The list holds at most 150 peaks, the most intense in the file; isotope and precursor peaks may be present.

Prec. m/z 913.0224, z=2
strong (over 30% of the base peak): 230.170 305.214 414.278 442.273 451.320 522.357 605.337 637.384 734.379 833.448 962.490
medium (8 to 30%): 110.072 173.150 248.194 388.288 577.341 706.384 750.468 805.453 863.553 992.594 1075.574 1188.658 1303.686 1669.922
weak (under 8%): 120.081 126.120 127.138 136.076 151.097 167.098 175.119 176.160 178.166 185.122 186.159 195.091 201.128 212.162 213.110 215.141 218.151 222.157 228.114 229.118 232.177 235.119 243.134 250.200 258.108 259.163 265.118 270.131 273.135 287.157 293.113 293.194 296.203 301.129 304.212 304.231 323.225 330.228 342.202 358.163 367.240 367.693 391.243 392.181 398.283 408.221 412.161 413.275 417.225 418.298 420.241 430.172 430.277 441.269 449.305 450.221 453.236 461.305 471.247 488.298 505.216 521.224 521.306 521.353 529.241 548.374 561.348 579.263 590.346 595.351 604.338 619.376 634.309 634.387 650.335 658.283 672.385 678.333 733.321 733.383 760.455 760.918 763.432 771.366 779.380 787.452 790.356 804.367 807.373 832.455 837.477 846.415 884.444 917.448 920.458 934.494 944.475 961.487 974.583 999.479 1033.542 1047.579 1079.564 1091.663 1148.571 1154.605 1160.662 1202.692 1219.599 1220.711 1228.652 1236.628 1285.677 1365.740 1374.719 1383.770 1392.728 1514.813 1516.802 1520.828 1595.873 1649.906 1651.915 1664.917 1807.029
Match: (+304.21)-HYEVEILDAK(+304.21)
Certainty: near certain
Mass error: +1.3 ppm
Intensity explained: 73%
Cleavages seen: 9 of 9
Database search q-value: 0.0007
Protein match: Very-long-chain enoyl-CoA reductase (TECR, Q9NZ01)
Taxon: Homo sapiens
Peaks accounted for: 451.320 = y1, 522.357 = y2, 637.384 = y3, 750.468 = y4, 863.553 = y5, 992.594 = y6, 1091.663 = y7, 1220.711 = y8, 1383.770 = y9, 442.273 = b1, 605.337 = b2, 734.379 = b3, 833.448 = b4, 962.490 = b5, 1075.574 = b6, 1188.658 = b7, 1303.686 = b8, 1374.719 = b9, 619.376 = y3-H2O, 974.583 = y6-H2O, 1202.692 = y8-H2O, 944.475 = b5-H2O, 1285.677 = b8-H2O, 414.278 = a1, 577.341 = a2, 706.384 = a3, 805.453 = a4, 934.494 = a5, 1047.579 = a6, 1160.662 = a7, 215.141 = int(EI-CO), 229.118 = int(EV), 243.134 = int(EI), 265.118 = int(YE-CO), 293.113 = int(YE), 342.202 = int(VEI), 358.163 = int(EVE), 392.181 = int(YEV), 471.247 = int(EVEI), 521.224 = int(YEVE), 110.072 = imm. H, 136.076 = imm. Y, 305.214 = intact tag, 126.120 = reporter, 127.138 = reporter

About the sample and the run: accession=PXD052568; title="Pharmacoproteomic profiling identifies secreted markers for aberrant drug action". Taxonomy: Homo sapiens. The study profiled the effects of 46 drugs and 8 tool compounds with different levels of liver-injury concern on the secretome of HepaRG hepatocyte-like cells, using TMT-based proteomics. Intracellular thermal proteome profiling was used to link dysregulated mechanisms to extracellular markers. Sample conditions: strain: HepaRG. For digestion, trypsin was used.